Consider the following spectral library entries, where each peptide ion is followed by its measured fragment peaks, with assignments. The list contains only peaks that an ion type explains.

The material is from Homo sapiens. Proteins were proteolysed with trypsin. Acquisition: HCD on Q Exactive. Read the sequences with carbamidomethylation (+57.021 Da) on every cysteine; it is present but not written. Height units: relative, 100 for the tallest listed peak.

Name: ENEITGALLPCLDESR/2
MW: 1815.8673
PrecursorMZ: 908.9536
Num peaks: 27
175.12 15 y1
215.14 5 int. IT
226.09 8 b2-H2O
227.18 4 int. LL
244.10 10 b2
262.15 4 y2
355.13 12 b3-H2O
373.13 26 b3
391.20 7 y3
458.23 4 a4
468.22 6 b4-H2O
486.22 4 b4
569.26 9 b5-H2O
697.31 6 b7-H2O
698.32 6 b7-NH3
715.34 10 b7
828.41 14 b8
876.40 100 y7
899.93 13 p-H2O++
900.42 9 p-NH3++
941.50 6 b9
989.49 38 y8
1102.57 27 y9
1173.59 12 y10
1230.63 42 y11
1331.67 48 y12
1444.73 11 y13
ID confidence: very high, 99%

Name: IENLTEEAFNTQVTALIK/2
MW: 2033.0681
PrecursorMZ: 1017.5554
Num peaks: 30
147.11 27 y1
200.14 17 int. NL-CO
215.14 17 a2
228.14 19 int. NL
243.14 36 b2
244.09 23 int. EN
260.20 22 y2
329.19 9 a3
357.18 100 b3
373.28 15 y3
442.27 25 a4
458.23 9 int. ENLT
470.26 19 b4
554.29 11 b5-NH3
571.30 12 b5
644.44 19 y6
682.34 13 b6-H2O
683.32 10 b6-NH3
772.49 11 y7
811.37 14 b7-H2O
829.41 27 b7
873.53 21 y8
900.44 11 b8
987.60 51 y9
1134.66 86 y10
1205.70 79 y11
1317.70 15 y12-NH3
1334.74 71 y12
1463.75 62 y13
1564.80 87 y14
ID confidence: very high, 99%